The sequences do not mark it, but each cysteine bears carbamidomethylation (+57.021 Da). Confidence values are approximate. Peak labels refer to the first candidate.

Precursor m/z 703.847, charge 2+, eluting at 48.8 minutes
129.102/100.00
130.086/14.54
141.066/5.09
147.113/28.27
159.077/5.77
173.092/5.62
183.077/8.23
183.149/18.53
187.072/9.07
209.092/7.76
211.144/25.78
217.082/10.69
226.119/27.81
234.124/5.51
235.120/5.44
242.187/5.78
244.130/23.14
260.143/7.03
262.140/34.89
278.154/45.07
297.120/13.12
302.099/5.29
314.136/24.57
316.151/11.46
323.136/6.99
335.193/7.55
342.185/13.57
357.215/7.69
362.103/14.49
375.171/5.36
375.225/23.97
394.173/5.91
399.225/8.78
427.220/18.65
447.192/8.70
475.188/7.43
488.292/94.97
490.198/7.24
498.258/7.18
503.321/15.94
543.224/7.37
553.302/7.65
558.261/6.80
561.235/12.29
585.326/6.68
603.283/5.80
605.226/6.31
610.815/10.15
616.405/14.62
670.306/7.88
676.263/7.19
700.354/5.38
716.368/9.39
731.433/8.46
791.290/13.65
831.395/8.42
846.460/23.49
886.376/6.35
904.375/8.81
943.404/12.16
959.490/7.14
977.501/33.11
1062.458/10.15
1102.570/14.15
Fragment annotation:
y1	147.113
y2	262.140
y3	375.225
y4	503.321
y5	616.405
y6	731.433
y7	846.460
y8	977.501
y9^2	553.302
y10^2	610.815
b2	187.072
b3	302.099
b5	561.235
b6	676.263
b7	791.290
b8	904.375
y1-H2O	129.102
y1-NH3	130.086
y2-H2O	244.130
y3-H2O	357.215
y8-H2O	959.490
b5-H2O	543.224
a2	159.077
internal MDD	362.103
internal DKM	375.171
internal MDDI	475.188
internal DDKM	490.198
Peptide call: ADDKMDDIKLDK
P(correct): 99%
Also possible: none
Chemical formula: C58H99N15O23S
Cleavages seen: 10 of 11
From protein: Elongation factor P (efp, Q8R5X5)
Organism: Fusobacterium nucleatum
Observed mass: 1405.679 Da
Order not shown by the fragments: A1-D2
Probable co-eluting peptide: EANFGTDGDYSTK, 2+, precursor 702.80. Ions: y3 335.193, y4 498.258, y6 670.306, y8 886.376, y9 943.404

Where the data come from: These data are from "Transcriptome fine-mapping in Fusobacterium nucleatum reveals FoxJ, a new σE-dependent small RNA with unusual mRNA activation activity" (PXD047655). The sample was taken from Fusobacterium nucleatum subsp. nucleatum ATCC 23726. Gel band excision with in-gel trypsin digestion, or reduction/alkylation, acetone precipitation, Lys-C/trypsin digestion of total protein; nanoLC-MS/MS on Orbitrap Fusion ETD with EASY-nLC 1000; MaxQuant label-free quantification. The digesting enzyme was trypsin. The measurements used Orbitrap Fusion as the mass spectrometer and HCD for fragmentation.